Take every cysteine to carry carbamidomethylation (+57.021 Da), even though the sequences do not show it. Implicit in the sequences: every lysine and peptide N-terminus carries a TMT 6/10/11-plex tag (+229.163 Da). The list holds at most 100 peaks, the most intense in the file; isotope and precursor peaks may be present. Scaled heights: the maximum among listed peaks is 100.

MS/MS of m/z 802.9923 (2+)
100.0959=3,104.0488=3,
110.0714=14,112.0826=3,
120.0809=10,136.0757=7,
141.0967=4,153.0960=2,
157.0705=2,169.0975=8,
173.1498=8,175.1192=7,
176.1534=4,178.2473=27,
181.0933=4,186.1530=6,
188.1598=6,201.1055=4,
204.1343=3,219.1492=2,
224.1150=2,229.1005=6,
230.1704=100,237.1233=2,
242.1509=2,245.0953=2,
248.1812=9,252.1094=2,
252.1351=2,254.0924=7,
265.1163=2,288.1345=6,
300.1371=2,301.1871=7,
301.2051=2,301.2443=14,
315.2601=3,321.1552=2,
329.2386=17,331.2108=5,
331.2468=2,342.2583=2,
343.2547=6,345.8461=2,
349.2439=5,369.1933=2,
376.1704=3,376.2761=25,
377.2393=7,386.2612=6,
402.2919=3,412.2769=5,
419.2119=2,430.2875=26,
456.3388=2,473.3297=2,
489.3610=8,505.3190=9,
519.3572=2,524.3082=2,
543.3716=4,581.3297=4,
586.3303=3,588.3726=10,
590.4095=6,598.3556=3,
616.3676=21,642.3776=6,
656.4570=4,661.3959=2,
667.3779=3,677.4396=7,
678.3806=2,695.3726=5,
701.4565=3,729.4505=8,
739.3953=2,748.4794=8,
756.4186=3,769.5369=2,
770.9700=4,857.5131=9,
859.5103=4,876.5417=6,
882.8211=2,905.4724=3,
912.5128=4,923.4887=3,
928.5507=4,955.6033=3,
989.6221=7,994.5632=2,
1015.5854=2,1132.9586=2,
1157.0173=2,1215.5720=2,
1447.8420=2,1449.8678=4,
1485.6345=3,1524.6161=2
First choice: VTWIQASTLK
Conf.: 0.99
Mods: only the fixed ones | Monoisotopic mass: 1603.9703 Da | Share of listed intensity explained: 48% | Bond coverage: 9 of 9 | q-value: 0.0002 | From protein: Xanthine dehydrogenase/oxidase (XDH, P47989) | Location: 234-243 | Neutral mass: 1603.970 Da
Peak labels:
376.2761 y1 +K
489.3610 y2 +L
590.4095 y3 +T
677.4396 y4 +S
748.4794 y5 +A
876.5417 y6 +Q
989.6221 y7 +I
329.2386 b1 +V
430.2875 b2 +T
616.3676 b3 +W
729.4505 b4 +I
857.5131 b5 +Q
928.5507 b6 +A
1015.5854 b7 +S
859.5103 y6-NH3
412.2769 b2-H2O
598.3556 b3-H2O
301.2443 a1
402.2919 a2
588.3726 a3
701.4565 a4
230.1704 cleaved tag

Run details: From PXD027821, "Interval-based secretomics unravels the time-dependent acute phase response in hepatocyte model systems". Organism of origin: Homo sapiens. Experimental condition: material: secretome (cell culture supernatant). Proteins were proteolysed with trypsin. The measurements were made on Q Exactive.